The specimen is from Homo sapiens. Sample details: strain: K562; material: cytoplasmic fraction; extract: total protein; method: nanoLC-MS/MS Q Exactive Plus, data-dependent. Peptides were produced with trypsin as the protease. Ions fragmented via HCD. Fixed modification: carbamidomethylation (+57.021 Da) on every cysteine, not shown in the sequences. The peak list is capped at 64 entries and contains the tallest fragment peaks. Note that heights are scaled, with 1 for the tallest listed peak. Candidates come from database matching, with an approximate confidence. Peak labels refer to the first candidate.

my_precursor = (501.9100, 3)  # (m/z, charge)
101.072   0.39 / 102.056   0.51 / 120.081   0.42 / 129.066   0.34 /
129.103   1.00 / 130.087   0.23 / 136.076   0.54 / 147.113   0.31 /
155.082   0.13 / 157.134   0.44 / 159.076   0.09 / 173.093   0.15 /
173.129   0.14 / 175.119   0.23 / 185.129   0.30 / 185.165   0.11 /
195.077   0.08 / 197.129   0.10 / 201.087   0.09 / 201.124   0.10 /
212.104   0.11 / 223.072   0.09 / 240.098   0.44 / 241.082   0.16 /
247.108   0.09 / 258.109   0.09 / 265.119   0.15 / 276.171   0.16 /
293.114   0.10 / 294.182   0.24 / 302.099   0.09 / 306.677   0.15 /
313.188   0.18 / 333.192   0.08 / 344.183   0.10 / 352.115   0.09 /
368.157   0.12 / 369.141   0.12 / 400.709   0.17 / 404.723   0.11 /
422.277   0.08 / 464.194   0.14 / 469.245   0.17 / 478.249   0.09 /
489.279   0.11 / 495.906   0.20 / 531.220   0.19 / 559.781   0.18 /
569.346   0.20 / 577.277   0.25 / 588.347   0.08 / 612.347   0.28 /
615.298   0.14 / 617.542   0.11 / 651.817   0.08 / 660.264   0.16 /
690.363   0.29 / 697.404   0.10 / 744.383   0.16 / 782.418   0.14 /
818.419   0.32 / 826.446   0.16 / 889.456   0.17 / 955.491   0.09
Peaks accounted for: 129.103 = y1-H2O, 136.076 = immonium Y, 102.056 = immonium E, 240.098 = b2-NH3, 120.081 = immonium F, 101.072 = a1, 147.113 = y1, 294.182 = y2, 130.087 = y1-NH3, 569.346 = y4, 495.906 = prec-H2O³⁺, 531.220 = b4-H2O, 559.781 = y8²⁺, 469.245 = y7-H2O²⁺, 826.446 = y6, 276.171 = y2-H2O, 660.264 = b5-H2O, 615.298 = y9-H2O²⁺, 369.141 = b3-NH3, 368.157 = b3-H2O, 404.723 = y6-H2O²⁺, 697.404 = y5, 955.491 = y7, 478.249 = y7²⁺, 422.277 = y3
Possible peptides:
* QQEYEEQFKFK (98%)
Modified residues: none
Formula: C69H98N16O22
Theoretical neutral mass: 1502.7042 Da
Precursor mass error: +2.7 ppm
Matched intensity: 51%
Protein match: PSME3-interacting protein (PSME3IP1, Q9GZU8)
Observed mass: 1502.708 Da
Residues the ladder does not order: Q1-E3